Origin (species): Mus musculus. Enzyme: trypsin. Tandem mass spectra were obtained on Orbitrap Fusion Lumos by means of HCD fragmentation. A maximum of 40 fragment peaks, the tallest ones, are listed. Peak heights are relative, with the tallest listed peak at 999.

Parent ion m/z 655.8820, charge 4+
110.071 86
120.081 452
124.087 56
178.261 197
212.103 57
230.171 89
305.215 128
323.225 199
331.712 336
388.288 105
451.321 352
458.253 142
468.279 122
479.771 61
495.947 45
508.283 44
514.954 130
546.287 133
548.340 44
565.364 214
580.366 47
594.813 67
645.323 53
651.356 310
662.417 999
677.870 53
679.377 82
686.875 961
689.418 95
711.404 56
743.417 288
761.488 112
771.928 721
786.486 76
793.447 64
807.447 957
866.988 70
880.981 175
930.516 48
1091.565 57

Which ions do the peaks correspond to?
662.417 (y3) | 686.875 (b10++) | 807.447 (b13++) | 771.928 (b12++) | 120.081 (F immonium) | 451.321 (y1) | 331.712 (y3++) | 651.356 (b9++) | 743.417 (b11++) | 565.364 (y2) | 880.981 (b14++) | 546.287 (b7++) | 305.215 (tag ion) | 761.488 (y4) | 594.813 (b8++) | 212.103 (PN internal) | 1091.565 (b7) | 677.870 (b10-H2O++) | 930.516 (b15++)

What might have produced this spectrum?
[TMTpro]-RSPESTEPLALGAFVVPNK[TMTpro] - confident, 99%

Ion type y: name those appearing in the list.
y1, y2, y3 and y4.

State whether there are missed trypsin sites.
The missed-cleavage count is 1, with no cut after R1.

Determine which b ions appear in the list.
b7, b8, b9, b10, b11, b12, b13, b14 and b15.